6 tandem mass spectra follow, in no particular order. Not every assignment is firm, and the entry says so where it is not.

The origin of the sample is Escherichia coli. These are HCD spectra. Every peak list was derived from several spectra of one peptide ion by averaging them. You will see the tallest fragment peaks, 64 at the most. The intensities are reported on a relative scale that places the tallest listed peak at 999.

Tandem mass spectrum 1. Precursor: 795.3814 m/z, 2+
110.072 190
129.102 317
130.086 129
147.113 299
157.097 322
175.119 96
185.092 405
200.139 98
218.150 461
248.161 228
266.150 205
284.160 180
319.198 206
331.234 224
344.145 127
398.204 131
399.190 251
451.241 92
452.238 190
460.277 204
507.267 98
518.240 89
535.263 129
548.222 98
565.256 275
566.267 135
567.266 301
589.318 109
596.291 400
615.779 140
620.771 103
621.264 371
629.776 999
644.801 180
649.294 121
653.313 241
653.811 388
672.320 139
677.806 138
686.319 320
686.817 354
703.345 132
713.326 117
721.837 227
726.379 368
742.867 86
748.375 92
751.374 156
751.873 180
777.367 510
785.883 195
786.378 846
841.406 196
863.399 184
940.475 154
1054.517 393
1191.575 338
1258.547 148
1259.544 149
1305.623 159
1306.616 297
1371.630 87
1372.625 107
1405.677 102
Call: SPVN[+0.9840]HNVDHEEIAK
Posterior probability: 0.99
Mods: deamidation on N4
Explained peaks:
precursor-H2O^2+: 786.38
y2: 218.15
b2: 185.09
y10^2+: 596.29
y9: 1054.52
y11^2+: 653.81
b11-H2O^2+: 621.26
y6: 726.38
b12^2+: 686.82
y10: 1191.58
a2: 157.10
y1-H2O: 129.10
y1: 147.11
y11: 1306.62
b4: 399.19
y3: 331.23
b3-H2O: 266.15
y4: 460.28
y7: 841.41
Imm-H: 110.07
y11-H2O^2+: 644.80
y13^2+: 751.87
b3: 284.16
y8: 940.48
b11: 1259.54
b12-H2O^2+: 677.81
y12^2+: 703.35
y1-NH3: 130.09
b13-H2O^2+: 713.33
y5: 589.32
b12: 1372.63
y12: 1405.68
y2-H2O: 200.14
b5-H2O: 518.24
y13-H2O^2+: 742.87

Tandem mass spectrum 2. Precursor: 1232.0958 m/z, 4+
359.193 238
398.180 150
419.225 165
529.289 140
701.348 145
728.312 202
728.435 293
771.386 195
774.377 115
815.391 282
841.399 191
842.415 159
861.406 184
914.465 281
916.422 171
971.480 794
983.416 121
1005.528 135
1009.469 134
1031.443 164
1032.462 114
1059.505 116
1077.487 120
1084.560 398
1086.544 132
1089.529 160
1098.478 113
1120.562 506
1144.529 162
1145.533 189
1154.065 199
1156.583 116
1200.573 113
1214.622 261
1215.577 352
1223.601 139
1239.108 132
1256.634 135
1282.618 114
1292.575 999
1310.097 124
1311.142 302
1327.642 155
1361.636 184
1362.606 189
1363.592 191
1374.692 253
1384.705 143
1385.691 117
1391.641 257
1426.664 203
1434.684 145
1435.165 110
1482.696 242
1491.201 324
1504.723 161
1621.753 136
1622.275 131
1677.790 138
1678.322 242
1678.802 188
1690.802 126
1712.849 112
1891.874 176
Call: SKLTNFSNLDPDMLNKPFDPN[+0.9840]NDYSIPYIWGATAIGVNGDAVDPK
Posterior probability: 0.50
Other candidates: SKLTNFSNLDPDMLNKPFDPNN[+0.9840]DYSIPYIWGATAIGVNGDAVDPK (prob. 0.40)
Too few site-determining ions to place the modification firmly.
Explained peaks for the leading candidate:
y10: 971.48
b10: 1120.56
y11: 1084.56
y8: 815.39
y9: 914.47
b24^2+: 1391.64
y26^2+: 1374.69
b26-H2O^2+: 1482.70
b29^2+: 1678.32
y3: 359.19
b25-NH3^2+: 1426.66
y22^2+: 1154.07
b29^2+ iso1: 1678.80
b19^2+: 1089.53
y17^2+: 842.42
y7: 701.35
y15: 1384.71
y5: 529.29
b28^2+: 1621.75
b9: 1005.53
y13: 1256.63
b28^2+ iso1: 1622.28
b15: 1690.80
b23^2+: 1310.10
y15 iso1: 1385.69
b11-NH3: 1200.57
b25^2+: 1435.17

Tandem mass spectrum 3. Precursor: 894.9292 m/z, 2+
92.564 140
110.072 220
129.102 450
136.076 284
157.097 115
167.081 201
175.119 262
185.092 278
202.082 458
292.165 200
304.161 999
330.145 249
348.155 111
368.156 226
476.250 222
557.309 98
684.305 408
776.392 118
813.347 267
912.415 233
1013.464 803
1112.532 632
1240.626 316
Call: SNPSYKVTVEGHADER
Posterior probability: 0.99
Mods: none
Explained peaks:
y2: 304.16
y9: 1013.46
y10: 1112.53
b2: 202.08
y6: 684.31
y11: 1240.63
Imm-Y: 136.08
internal PS: 185.09
y7: 813.35
y1: 175.12
internal PSY-H2O: 330.15
y8: 912.42
b4-H2O: 368.16
internal PSYK: 476.25
Imm-H: 110.07
internal PS-H2O: 167.08
internal YK: 292.17
b7: 776.39
internal PS-CO: 157.10
internal PSY: 348.16

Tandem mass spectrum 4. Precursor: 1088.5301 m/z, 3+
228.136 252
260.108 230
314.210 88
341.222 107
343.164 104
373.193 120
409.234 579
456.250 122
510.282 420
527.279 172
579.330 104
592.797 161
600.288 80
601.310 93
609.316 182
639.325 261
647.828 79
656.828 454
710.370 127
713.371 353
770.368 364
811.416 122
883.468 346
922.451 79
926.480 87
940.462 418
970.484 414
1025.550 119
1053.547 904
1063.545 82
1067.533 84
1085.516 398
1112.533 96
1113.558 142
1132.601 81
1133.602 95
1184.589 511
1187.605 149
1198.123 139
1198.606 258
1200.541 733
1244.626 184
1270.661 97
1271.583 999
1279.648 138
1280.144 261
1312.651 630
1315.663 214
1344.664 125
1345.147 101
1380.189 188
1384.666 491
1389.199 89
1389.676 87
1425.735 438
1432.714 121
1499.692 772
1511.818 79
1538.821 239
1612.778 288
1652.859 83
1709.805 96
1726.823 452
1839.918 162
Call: SLAESFAANFTAELDN[+0.9840]AGLAHGTVQWFAAPR
Posterior probability: 0.55
Other candidates: NWLFFGNPHFTEDFLYQVEWQRYVK (prob. 0.10); SLAESFAAN[+0.9840]FTAELDNAGLAHGTVQWFAAPR (prob. 0.05)
Explained peaks for the leading candidate:
y24^2+ iso1: 1280.14
y26-NH3^2+: 1380.19
y21^2+: 1113.56
y24^2+: 1279.65
y24-H2O^2+: 1270.66
y10 iso1: 1133.60
y10: 1132.60

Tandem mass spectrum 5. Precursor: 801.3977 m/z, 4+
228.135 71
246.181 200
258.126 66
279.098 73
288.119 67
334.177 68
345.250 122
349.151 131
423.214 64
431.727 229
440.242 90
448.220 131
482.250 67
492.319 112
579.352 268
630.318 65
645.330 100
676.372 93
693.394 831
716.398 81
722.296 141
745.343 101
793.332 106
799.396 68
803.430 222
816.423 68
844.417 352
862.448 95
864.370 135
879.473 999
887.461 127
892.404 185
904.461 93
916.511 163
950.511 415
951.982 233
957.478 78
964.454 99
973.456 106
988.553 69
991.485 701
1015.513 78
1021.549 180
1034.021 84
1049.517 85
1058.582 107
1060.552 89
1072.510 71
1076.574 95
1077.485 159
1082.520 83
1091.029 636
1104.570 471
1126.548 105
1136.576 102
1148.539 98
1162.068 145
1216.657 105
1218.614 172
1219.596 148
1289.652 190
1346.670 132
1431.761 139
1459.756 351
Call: SASDIRDVFINAGIKGEEYDAAWN[+0.9840]SFVVK
Posterior probability: 0.80
Other candidates: SASDIRDVFIN[+0.9840]AGIKGEEYDAAWNSFVVK (prob. 0.15)
Too few site-determining ions to place the modification firmly.
Explained peaks for the leading candidate:
b9: 991.49
b20^2+: 1091.03
b10: 1104.57
b8: 844.42
b14: 1459.76
y5: 579.35
b18^2+: 951.98
y7-H2O^2+: 431.73
y2: 246.18
b12: 1289.65
b11: 1218.61
b22^2+: 1162.07
a14: 1431.76
b13: 1346.67
b17^2+: 887.46
y3: 345.25
y4: 492.32
b21^2+: 1126.55
b7: 745.34
b12^2+: 645.33
a10: 1076.57
y7-H2O: 862.45
y6-H2O: 676.37
b20-NH3^2+: 1082.52
y17^2+: 957.48
y27^3+: 1015.51
internal YD: 279.10
internal IN: 228.14
a8: 816.42
internal SFV: 334.18
internal AW: 258.13
b6: 630.32

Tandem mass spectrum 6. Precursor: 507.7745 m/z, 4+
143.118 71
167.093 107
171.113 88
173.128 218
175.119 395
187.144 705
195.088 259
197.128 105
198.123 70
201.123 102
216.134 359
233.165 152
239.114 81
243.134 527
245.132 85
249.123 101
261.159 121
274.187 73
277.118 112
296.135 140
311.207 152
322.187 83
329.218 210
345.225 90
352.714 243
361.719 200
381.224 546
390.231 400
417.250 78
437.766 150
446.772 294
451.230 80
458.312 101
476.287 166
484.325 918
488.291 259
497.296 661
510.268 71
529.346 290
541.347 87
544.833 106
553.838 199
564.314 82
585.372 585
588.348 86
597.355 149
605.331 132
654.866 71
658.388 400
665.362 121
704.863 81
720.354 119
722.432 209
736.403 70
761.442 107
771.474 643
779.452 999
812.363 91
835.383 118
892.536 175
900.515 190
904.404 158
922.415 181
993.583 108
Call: SKIFEDN[+0.9840]SLTIGHTPLVR
Posterior probability: 0.99
Mods: deamidation on N7
Explained peaks:
y7: 779.45
y4: 484.33
y9^2+: 497.30
y5: 585.37
y7-H2O^2+: 381.22
y7^2+: 390.23
y1: 175.12
b2: 216.13
y8^2+: 446.77
internal GH: 195.09
y9-H2O^2+: 488.29
y6-H2O^2+: 352.71
internal SL-CO: 173.13
b3: 329.22
y6: 722.43
y6^2+: 361.72
y10^2+: 553.84
b8: 922.42
y8: 892.54
b4: 476.29
b8-H2O: 904.40
b3-H2O: 311.21
internal IF-CO: 233.17
y8-H2O^2+: 437.77
y11^2+: 597.36
internal GHT: 296.14
b5: 605.33
internal IF: 261.16
b6: 720.35
b7: 835.38
internal FE: 277.12
y9: 993.58
y7-H2O: 761.44
internal GH-CO: 167.09
y10-H2O^2+: 544.83
internal SL: 201.12
internal FE-CO: 249.12
internal IG: 171.11
y11-H2O^2+: 588.35
internal HT: 239.11
y2: 274.19
internal IG-CO: 143.12
y12^2+: 654.87
b2-H2O: 198.12